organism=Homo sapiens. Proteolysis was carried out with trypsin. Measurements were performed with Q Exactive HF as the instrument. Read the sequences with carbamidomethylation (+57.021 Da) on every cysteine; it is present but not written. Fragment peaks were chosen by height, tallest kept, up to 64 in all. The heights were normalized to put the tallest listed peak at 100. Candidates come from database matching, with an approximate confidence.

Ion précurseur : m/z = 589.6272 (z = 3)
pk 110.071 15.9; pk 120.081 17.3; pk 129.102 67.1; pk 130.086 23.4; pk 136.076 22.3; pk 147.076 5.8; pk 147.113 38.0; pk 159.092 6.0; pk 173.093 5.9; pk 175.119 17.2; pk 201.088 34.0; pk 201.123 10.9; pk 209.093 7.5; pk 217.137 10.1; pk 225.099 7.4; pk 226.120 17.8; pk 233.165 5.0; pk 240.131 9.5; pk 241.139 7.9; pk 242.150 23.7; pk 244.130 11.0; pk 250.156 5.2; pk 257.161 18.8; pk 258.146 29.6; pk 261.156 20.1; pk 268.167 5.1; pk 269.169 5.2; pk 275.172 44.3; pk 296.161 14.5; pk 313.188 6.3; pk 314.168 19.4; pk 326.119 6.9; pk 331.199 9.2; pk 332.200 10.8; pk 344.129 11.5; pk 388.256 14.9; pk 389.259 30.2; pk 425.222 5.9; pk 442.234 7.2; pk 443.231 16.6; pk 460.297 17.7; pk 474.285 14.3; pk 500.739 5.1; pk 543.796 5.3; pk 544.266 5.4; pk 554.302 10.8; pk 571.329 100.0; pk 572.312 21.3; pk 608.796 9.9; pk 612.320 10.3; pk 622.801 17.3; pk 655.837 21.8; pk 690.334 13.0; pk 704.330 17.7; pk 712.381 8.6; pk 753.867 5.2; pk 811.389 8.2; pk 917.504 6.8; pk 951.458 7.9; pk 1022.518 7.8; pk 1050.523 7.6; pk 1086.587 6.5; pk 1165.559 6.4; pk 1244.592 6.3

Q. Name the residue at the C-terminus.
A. Lysine [K].

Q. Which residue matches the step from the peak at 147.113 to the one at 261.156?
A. Difference 114.043, in line with asparagine (N) (residue mass 114.043).

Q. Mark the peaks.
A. 147.11: y1, 261.16: y2, 1086.59: y8, 543.80: y8^2+, 612.32: y9^2+, 655.84: y10^2+, 712.38: y11^2+, 344.13: b3, 500.74: b8^2+, 1244.59: b10, 622.80: b10^2+, 704.33: b11^2+, 753.87: b12^2+, 129.10: y1-H2O, 130.09: y1-NH3, 244.13: y2-NH3, 326.12: b3-H2O, 544.27: int SHYR, 110.07: imm H, 120.08: imm F, 136.08: imm Y

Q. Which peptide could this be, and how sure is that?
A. [-17.0265]-QTMLSHYRPFYVNK (prob. 0.99)

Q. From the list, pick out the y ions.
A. y1, y2, y8, y9, y10 and y11.